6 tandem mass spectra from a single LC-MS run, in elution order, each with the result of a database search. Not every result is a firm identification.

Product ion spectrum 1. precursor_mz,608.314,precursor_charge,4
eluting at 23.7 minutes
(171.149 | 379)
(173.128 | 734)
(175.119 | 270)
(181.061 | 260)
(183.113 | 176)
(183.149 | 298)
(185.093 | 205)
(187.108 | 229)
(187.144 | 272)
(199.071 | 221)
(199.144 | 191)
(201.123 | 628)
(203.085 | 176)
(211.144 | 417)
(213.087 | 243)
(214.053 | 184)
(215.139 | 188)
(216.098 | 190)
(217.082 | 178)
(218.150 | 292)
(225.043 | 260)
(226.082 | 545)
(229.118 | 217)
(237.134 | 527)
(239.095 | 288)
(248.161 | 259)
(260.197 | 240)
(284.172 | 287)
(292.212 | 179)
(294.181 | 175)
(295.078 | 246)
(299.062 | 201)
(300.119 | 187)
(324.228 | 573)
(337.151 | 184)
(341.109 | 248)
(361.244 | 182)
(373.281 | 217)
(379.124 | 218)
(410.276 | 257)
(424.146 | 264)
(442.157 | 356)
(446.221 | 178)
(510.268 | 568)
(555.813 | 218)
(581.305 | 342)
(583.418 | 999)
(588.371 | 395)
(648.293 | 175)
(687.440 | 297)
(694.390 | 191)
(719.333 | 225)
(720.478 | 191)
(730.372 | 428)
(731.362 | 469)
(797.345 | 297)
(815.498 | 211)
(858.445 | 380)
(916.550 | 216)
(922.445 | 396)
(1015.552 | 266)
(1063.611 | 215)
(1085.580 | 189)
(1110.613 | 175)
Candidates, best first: {"ENDTVENKAEHVEDVHPLLIK picked at isotope +1": "90%"}
Peaks accounted for:
y(3)^2 187.144
a(2) 216.098
b(2)-H2O 226.082
y(2) 260.197
y(5)^2 292.212
internal PLL 324.228
b(3)-H2O 341.109
y(3) 373.281
y(7)^2 410.276
b(4)-H2O 442.157
y(5) 583.418
y(6) 720.478
y(9) 1063.611

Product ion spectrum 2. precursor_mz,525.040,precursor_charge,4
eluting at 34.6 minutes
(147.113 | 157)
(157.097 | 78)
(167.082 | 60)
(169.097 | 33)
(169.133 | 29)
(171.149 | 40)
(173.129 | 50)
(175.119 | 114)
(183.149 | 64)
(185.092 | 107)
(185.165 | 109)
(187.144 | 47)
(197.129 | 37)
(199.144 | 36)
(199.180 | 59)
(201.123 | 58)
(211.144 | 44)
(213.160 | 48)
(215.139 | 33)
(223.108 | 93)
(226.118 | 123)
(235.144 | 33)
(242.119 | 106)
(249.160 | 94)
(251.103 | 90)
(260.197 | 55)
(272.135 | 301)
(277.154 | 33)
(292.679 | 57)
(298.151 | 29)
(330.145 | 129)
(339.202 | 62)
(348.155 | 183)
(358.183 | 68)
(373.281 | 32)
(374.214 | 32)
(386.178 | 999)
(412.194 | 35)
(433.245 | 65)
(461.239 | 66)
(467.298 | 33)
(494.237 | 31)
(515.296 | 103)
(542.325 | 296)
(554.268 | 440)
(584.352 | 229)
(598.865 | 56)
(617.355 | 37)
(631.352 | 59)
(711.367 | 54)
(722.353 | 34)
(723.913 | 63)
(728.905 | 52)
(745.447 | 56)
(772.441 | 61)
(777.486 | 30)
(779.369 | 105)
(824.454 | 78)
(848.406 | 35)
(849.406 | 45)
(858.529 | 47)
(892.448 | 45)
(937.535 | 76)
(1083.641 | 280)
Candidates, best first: {"RN[Deamidated]GGPAPSYLPQLKEDILK": "90%"}
Peaks accounted for:
y(1) 147.113
internal PS-CO 157.097
internal PS-H2O 167.082
internal PA 169.097
internal LP-CO 183.149
internal PS 185.092
y(3)^2 187.144
internal LP 211.144
internal SY-CO 223.108
internal PQ 226.118
b(5)^2 242.119
internal YL-CO 249.160
internal SY 251.103
y(2) 260.197
b(2) 272.135
internal YL 277.154
internal PSY-H2O 330.145
internal LPQ 339.202
internal PSY 348.155
a(4) 358.183
y(3) 373.281
b(4) 386.178
internal PSYL 461.239
internal PQLK 467.298
y(13)^3 515.296
y(9)^2 542.325
b(6) 554.268
y(10)^2 598.865
y(5) 617.355
internal PQLKED 711.367
y(12)^2 723.913
y(6) 745.447
y(13)^2 772.441
y(7) 858.529
y(9) 1083.641

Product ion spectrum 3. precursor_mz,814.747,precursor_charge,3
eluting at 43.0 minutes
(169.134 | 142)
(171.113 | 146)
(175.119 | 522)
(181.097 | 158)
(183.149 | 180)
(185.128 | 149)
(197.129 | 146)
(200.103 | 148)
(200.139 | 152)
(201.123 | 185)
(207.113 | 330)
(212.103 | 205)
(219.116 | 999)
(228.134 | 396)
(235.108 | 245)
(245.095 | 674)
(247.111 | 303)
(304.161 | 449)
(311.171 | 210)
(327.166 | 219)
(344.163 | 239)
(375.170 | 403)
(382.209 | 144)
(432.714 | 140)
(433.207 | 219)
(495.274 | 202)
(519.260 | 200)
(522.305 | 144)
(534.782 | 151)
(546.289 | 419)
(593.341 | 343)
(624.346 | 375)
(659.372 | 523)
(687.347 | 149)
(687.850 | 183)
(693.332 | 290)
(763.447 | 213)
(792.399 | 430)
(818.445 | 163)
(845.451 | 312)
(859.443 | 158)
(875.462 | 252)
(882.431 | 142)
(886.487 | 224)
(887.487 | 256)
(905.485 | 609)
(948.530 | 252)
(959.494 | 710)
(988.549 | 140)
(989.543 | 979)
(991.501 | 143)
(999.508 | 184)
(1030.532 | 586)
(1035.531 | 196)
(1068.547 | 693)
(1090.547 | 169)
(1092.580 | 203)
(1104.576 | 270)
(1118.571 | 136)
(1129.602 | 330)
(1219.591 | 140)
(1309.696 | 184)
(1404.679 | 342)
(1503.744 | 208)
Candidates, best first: {"VQAQEHVIYPM[Oxidation]VANWIIEER picked at isotope +1": "99%"}
Peaks accounted for:
y(1) 175.119
a(2) 200.139
b(2) 228.134
y(2) 304.161
internal PM[Oxidation]V 344.163
y(3) 433.207
b(9)^2 534.782
y(4) 546.289
y(5) 659.372
y(11)^2 687.347
y(11)^2 iso1 687.850
b(6) 693.332
b(7) 792.399
y(6) 845.451
b(8) 905.485
y(7) 959.494
y(8) 1030.532
b(9) 1068.547
y(9) 1129.602
y(11)-CH4SO 1309.696

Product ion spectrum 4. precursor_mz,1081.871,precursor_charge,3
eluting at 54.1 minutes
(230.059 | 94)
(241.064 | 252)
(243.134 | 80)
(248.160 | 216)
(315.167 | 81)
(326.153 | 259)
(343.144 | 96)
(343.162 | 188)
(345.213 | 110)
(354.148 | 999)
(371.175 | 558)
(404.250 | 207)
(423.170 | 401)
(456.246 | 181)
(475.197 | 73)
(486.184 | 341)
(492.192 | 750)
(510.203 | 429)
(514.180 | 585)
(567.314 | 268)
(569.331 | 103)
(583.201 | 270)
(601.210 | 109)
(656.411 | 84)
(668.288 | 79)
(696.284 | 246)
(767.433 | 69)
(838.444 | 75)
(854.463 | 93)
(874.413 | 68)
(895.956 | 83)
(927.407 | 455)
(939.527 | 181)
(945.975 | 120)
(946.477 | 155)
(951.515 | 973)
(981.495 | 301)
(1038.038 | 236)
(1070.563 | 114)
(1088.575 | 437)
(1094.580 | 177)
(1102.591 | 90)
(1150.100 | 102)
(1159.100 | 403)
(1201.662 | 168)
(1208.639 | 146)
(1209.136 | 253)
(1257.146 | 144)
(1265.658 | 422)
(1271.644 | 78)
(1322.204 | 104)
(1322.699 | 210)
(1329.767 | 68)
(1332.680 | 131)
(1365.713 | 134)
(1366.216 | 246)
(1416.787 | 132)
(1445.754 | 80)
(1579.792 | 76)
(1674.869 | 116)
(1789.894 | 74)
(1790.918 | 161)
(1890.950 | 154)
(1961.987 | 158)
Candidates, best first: {"C[Pyro-carbamidomethyl]PLC[Carbamidomethyl]SINVELLATDEESKIHPSSIYGVTK": "75%", "other": "25%"}
Peaks accounted for:
b(2) 241.064
internal EL 243.134
y(2) 248.160
internal SIN 315.167
a(3) 326.153
internal NVE 343.162
b(3) 354.148
internal PLC[Carbamidomethyl] 371.175
y(4) 404.250
internal INVE 456.246
internal C[Carbamidomethyl]SIN 475.197
a(4) 486.184
b(4) 514.180
y(5) 567.314
b(5)-H2O 583.201
b(5) 601.210
b(6)-H2O 696.284
y(7) 767.433
y(8) 854.463
b(8) 927.407
y(17)^2 945.975
y(17)^2 iso1 946.477
y(9) 951.515
y(18)^2 981.495
y(19)^2 1038.038
y(10)-H2O 1070.563
y(10) 1088.575
y(20)^2 1094.580
y(21)-H2O^2 1150.100
y(21)^2 1159.100
y(11) 1201.662
y(22)^2 1208.639
y(22)^2 iso1 1209.136
y(23)-NH3^2 1257.146
y(23)^2 1265.658
y(24)^2 1322.204
y(24)^2 iso1 1322.699
y(25)^2 1365.713
y(25)^2 iso1 1366.216
y(13) 1416.787
y(15) 1674.869
y(16) 1789.894
y(17) 1890.950
y(18) 1961.987

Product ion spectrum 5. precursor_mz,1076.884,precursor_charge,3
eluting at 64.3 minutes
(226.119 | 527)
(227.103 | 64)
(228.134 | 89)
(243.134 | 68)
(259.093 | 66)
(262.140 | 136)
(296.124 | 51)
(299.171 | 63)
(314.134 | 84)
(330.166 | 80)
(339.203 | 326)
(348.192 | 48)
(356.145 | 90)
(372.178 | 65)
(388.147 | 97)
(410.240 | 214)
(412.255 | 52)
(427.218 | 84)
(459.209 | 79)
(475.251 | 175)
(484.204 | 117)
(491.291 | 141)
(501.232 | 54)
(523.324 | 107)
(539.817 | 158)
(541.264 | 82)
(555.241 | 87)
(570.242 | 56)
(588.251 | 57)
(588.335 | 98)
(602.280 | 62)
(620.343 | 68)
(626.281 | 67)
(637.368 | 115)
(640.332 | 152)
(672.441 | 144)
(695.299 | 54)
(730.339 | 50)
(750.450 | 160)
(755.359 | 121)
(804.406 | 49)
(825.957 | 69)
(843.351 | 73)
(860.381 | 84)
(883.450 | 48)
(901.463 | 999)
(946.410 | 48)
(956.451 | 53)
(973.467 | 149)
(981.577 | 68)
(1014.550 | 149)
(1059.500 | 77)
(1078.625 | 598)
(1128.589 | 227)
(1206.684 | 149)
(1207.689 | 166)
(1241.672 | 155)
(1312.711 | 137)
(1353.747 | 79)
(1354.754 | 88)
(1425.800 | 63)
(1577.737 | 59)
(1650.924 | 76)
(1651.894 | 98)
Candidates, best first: {"SEIEEFQTLNSADIPQLALNIPSEINVDK picked at isotope +1": "98%"}
Peaks accounted for:
y(2) 262.140
internal PSE-H2O 296.124
internal ALN 299.171
internal PSE 314.134
b(3) 330.166
internal IPQ 339.203
internal EIE 372.178
internal NSAD 388.147
internal PQLA 410.240
internal LALN 412.255
internal IPSE 427.218
b(4) 459.209
y(4) 475.251
internal PQLAL 523.324
internal PSEIN 541.264
b(5)-H2O 570.242
b(5) 588.251
y(5) 588.335
internal PQLALN 637.368
internal PSEINV 640.332
y(7) 804.406
y(15)^2 825.957
y(8)-H2O 883.450
y(8) 901.463
b(8)-H2O 946.410
y(9) 1014.550
b(9)-H2O 1059.500
y(10) 1128.589
y(11) 1241.672
y(12) 1312.711
y(13) 1425.800
b(14) 1577.737

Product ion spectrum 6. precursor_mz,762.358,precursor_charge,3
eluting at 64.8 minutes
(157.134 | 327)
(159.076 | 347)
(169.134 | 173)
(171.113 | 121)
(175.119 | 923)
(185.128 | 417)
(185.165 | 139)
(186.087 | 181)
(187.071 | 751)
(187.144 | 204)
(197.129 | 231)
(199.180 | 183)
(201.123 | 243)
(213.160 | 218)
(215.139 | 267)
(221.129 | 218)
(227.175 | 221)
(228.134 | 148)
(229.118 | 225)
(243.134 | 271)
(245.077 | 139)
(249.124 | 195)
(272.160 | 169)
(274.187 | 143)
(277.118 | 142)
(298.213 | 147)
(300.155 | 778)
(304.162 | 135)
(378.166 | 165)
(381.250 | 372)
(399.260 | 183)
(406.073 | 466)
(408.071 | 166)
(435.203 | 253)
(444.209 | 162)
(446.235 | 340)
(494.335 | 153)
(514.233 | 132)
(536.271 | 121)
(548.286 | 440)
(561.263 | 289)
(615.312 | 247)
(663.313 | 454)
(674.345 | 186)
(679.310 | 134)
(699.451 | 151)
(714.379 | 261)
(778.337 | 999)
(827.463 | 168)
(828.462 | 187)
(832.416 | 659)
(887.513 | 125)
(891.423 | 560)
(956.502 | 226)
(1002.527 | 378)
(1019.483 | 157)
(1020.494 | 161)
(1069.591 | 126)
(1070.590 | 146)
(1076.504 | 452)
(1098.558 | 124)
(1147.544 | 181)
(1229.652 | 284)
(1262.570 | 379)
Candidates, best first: {"DALMTFETIDAGQIDDLMER picked at isotope +1": "99%"}
Peaks accounted for:
internal AL-CO 157.134
a(2) 159.076
y(1) 175.119
internal AL 185.128
internal GQ 186.087
b(2) 187.071
internal TI-CO 187.144
internal TI-H2O 197.129
internal ID-CO 201.123
internal TI 215.139
internal TF-CO 221.129
internal ID 229.118
internal TF 249.124
a(3) 272.160
internal FE 277.118
b(3) 300.155
y(2) 304.162
internal TFE 378.166
y(3) 435.203
b(5)-H2O 514.233
y(4) 548.286
y(5) 663.313
b(6) 679.310
y(6) 778.337
y(7) 891.423
y(8) 1019.483
y(8) iso1 1020.494
y(9) 1076.504
y(10) 1147.544
y(11) 1262.570

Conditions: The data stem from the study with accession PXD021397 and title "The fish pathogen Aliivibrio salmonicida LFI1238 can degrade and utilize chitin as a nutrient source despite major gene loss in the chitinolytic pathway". This one is from Aliivibrio salmonicida LFI1238. Conditions of this sample: strain: LFI1238; medium: minimal medium with 1% beta-chitin as sole carbon source; time: mid-exponential phase. The enzyme used for digestion was trypsin. The fragmentation method was HCD, and the measurements were made on Q Exactive.